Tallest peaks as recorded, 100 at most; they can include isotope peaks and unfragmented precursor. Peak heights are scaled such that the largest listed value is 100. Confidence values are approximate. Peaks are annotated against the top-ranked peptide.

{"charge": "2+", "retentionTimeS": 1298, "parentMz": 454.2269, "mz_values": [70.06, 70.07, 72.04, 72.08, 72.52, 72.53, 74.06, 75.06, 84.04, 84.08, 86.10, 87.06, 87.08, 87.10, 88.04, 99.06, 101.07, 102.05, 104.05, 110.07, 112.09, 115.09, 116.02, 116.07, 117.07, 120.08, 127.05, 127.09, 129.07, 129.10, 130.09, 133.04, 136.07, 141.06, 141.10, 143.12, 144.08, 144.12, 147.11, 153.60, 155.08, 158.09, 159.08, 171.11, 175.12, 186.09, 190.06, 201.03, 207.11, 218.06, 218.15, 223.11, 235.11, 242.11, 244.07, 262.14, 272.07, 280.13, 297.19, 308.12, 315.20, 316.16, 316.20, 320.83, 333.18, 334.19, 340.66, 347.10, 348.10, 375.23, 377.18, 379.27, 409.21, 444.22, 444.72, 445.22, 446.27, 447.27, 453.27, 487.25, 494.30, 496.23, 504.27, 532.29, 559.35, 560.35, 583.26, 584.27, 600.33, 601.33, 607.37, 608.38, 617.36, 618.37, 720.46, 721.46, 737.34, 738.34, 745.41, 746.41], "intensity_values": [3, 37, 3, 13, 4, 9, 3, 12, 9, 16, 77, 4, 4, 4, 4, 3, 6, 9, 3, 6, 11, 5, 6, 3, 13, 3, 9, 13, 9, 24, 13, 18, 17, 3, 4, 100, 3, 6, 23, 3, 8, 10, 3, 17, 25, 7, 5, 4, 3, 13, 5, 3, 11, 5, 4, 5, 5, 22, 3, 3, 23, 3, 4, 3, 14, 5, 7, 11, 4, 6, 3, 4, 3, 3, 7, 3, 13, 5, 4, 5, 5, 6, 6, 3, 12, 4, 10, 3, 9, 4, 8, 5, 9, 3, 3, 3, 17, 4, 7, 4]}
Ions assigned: 147.11 y1, 262.14 y2, 333.18 y3, 496.23 y4, 583.26 y5, 340.66 y6++, 737.34 y7, 171.11 b2, 129.10 y1-H2O, 130.09 y1-NH3, 143.12 a2, 242.11 int(GPS), 70.07 imm. P, 84.08 imm. K-NH3, 86.10 imm. L/I, 88.04 imm. D, 136.07 imm. Y, 87.10 imm. L/I isotope, 144.12 a2 isotope, 334.19 y3 isotope, 584.27 y5 isotope
Possible sequences:
- GIGPSYADK: high
Elemental formula: C40H62N10O14 | Theoretical neutral mass: 906.4447 Da | Mass error: -6.0 ppm | Explained intensity: 44% | From protein: Adenylosuccinate synthetase (purA, A0A0K2GHK8) | Protein's organism: Nitrospira moscoviensis | Precursor neutral mass: 906.439 Da | Order taken from the database: G1-I2

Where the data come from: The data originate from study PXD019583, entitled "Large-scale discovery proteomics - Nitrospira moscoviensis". Sample from Nitrospira moscoviensis. Sample conditions: run type: fraction series; strain: M-1; genome: NZ_CP011801.1; material: cells; medium: NOB mineral salts medium with nitrite; setting: membrane bioreactor, steady state; extract: soluble protein fraction, high pH reversed-phase fractionated; fraction: high pH fraction 2. The proteins were cleaved with trypsin. The data come from Q Exactive.